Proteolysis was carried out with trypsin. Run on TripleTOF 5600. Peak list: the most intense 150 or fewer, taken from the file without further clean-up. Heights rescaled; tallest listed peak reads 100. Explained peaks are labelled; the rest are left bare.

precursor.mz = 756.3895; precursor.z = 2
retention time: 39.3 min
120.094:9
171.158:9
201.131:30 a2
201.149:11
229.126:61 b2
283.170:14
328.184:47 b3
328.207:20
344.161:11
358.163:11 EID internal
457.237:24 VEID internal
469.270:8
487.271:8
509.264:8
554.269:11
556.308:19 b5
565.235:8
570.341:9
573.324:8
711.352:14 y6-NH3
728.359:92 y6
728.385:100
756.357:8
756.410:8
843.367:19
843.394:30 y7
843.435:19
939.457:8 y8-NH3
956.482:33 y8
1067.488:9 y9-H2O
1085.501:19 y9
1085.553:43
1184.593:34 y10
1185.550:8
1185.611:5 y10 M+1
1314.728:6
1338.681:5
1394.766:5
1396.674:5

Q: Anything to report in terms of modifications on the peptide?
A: Nope.

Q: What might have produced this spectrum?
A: DLVVEIDPVNNER [almost certain]

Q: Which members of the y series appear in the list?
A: y6, y7, y8, y9 and y10.

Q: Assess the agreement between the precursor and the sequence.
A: Against the calculated m/z of 756.3886, the error is +1.1 ppm.

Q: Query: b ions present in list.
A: b2, b3 and b5.